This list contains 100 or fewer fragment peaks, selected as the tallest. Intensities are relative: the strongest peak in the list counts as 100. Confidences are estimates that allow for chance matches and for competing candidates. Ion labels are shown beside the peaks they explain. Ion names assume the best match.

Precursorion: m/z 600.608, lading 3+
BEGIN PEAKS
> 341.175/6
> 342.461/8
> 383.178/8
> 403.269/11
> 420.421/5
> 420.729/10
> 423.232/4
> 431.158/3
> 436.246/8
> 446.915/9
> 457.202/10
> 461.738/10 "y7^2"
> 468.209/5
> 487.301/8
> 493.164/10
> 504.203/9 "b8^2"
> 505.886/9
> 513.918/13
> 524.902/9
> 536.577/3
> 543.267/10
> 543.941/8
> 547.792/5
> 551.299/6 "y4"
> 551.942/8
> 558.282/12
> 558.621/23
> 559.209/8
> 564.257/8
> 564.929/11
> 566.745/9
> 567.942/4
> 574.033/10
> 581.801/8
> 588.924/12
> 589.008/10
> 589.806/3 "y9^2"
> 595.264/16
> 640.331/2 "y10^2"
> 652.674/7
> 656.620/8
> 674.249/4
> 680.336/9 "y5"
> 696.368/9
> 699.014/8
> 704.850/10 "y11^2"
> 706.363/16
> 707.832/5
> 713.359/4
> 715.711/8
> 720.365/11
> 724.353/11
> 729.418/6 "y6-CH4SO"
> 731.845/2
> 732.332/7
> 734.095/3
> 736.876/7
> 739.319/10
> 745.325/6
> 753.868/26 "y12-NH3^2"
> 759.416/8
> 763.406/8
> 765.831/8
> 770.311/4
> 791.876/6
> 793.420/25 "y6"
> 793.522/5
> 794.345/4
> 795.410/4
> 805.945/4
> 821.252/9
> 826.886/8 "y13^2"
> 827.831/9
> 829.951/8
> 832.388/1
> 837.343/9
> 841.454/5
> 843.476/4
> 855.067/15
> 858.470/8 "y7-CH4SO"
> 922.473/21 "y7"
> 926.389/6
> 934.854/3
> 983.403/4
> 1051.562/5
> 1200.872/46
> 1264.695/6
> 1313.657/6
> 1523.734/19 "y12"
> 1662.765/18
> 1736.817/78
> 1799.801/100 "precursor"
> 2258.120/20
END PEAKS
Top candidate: M[Oxidation]EDETQKELETM[Oxidation]RK
Confidence: good
Monoisotopic mass: 1798.8077 Da
Backbone bonds with an ion: 9 of 13
Protein: Phosphatidylinositol transfer protein beta isoform (PITPNB, P48739)
Location: 246-259
Observed mass: 1798.802 Da

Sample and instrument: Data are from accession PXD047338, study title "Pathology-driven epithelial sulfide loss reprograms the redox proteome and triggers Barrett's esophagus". Sample from Homo sapiens. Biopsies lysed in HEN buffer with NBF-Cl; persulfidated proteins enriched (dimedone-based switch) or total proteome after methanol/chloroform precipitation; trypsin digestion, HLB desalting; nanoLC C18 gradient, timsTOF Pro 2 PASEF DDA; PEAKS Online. Experimental condition: material: esophageal biopsy. Enzymatic digestion was performed using trypsin. The mass spectrometer used for acquisition was timsTOF Pro 2.